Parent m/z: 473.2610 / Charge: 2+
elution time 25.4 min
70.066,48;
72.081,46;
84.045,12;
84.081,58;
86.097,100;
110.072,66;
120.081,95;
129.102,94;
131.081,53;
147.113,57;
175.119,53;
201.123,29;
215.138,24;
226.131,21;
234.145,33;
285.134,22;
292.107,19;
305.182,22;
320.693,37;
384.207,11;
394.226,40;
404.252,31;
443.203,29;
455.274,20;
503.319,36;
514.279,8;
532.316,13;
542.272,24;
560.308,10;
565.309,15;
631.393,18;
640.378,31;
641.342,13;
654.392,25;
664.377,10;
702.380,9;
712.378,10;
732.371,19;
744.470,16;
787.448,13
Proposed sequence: SAFHVVASK
Chance of being right: 0.99
Chemical formula: C43H68N12O12 | Theoretical neutral mass: 944.5080 Da | Bonds covered: 7 of 8 | Taxon: Mus musculus | Observed mass: 944.507 Da
Peak labels:
147.113  y1+ +K
234.145  y2+ +S
305.182  y3+ +A
404.252  y4+ +V
503.319  y5+ +V
640.378  y6+ +H
320.693  y6++
787.448  y7+ +F
394.226  y7++
443.203  b4+
542.272  b5+ +V
641.342  b6+ +V
712.378  b7+ +A
129.102  y1-H2O+
131.081  a2+
514.279  a5+
285.134  internal FH
72.081  V immonium
84.081  K-NH3 immonium
110.072  H immonium
120.081  F immonium

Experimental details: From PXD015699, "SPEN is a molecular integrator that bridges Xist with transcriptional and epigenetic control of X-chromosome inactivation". Taxon: Mus musculus. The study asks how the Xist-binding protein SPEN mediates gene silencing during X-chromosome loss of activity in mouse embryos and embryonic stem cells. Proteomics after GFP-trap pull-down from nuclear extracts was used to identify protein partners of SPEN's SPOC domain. The sample: material: nuclear extract; extract: GFP-trap immunoprecipitate. The peptides result from digestion with trypsin. The fragmentation method was HCD, and the measurements were made on Q Exactive HF-X.